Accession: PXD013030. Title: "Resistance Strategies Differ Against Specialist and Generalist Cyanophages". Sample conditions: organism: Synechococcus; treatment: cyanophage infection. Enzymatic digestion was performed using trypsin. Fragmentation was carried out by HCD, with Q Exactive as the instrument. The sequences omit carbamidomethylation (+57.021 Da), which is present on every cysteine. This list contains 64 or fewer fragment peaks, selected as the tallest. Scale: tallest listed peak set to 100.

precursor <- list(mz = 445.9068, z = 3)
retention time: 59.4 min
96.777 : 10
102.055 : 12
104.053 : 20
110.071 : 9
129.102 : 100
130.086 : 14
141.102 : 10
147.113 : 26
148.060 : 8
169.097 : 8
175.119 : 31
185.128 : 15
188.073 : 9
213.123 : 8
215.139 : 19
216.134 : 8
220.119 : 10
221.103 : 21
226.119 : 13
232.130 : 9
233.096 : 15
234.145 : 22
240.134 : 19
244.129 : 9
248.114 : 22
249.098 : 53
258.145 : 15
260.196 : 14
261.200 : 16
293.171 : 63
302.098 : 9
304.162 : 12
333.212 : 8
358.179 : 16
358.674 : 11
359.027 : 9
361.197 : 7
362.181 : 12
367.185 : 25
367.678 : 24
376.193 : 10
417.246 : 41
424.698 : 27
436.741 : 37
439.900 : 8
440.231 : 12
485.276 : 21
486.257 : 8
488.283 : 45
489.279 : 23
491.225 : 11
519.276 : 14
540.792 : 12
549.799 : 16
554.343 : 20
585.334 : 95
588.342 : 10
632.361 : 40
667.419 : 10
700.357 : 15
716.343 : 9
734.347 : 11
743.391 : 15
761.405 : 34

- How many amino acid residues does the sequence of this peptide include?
  Length: 11 residues.

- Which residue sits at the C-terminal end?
  R (arginine).

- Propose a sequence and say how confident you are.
  QHIEKDPALER (very strong)

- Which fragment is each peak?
  102.055 immonium E, 110.071 immonium H, 175.119 y1, 248.114 b2-H2O, 249.098 b2-NH3, 293.171 y5^2, 304.162 y2, 361.197 b3-H2O, 362.181 b3-NH3, 367.185 b6-H2O^2, 367.678 b6-NH3^2, 376.193 b6^2, 417.246 y3, 439.900 precursor-H2O^3, 440.231 precursor-NH3^3, 486.257 int IEKD, 488.283 y4, 491.225 b4-NH3, 585.334 y5, 700.357 y6, 734.347 b6-NH3

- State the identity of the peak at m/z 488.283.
  The peak at m/z 488.283 belongs to y4, i.e. the last 4 residues (ALER), charge 1+.

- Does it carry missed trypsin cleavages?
  1, C-terminal to K5.

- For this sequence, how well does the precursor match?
  Calculation gives m/z 445.9054, hence an error of +3.2 ppm.